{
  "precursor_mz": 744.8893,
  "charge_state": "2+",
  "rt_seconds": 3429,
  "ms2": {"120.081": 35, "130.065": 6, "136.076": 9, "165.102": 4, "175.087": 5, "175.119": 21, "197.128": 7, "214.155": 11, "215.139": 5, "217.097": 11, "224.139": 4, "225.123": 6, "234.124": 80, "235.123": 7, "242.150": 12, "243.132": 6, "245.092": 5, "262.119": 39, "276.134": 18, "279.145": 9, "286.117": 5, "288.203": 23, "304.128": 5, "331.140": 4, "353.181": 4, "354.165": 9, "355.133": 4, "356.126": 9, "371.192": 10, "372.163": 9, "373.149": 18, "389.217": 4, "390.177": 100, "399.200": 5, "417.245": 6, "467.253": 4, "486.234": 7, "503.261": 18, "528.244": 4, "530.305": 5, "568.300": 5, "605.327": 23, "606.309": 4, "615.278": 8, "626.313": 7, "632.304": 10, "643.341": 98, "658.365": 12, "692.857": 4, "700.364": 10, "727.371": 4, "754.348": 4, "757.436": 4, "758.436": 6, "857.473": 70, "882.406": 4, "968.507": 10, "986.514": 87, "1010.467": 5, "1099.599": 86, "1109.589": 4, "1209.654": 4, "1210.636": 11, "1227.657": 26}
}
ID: NFQLELTPEEIR
Assignment confidence: 99%
Next best: -
Modifications: none; Elemental formula: C66H105N17O22; Theoretical neutral mass: 1487.7620 Da; Mass error: +1.4 ppm; Intensity explained: 84%; Cleavages seen: 8 of 11; Source protein: Fatty acid synthase (PSYICH_LOCUS3221, A0A9P0G9W7); Residues: 1999-2010; Measured neutral mass: 1487.764 Da; Order not shown by the fragments: N1-F2, L6-T7, P8-E9
Peak assignments:
  175.119 y1
  288.203 y2
  417.245 y3
  643.341 y5
  857.473 y7
  986.514 y8
  1099.599 y9
  1227.657 y10
  262.119 b2
  390.177 b3
  503.261 b4
  632.304 b5
  626.313 y5-17
  968.507 y8-18
  1209.654 y10-18
  1210.636 y10-17
  605.327 y10-18^2
  245.092 b2-17
  372.163 b3-18
  373.149 b3-17
  486.234 b4-17
  615.278 b5-17
  727.371 b6-18
  234.124 a2
  197.128 int. LT-18
  214.155 int. QL-28
  215.139 int. LT
  225.123 int. LE-18
  242.150 int. QL
  243.132 int. LE
  276.134 int. FQ
  353.181 int. QLE-18
  371.192 int. QLE
  389.217 int. FQL
  120.081 imm(F)

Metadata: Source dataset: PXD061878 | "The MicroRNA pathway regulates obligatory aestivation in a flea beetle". The sample was taken from Psylliodes chrysocephalus. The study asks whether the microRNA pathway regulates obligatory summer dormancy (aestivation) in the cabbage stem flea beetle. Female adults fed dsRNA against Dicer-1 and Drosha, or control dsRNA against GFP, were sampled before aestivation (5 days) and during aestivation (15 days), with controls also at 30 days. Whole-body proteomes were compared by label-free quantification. Protein digestion was performed with trypsin. MS/MS on Q Exactive, fragmentation by HCD.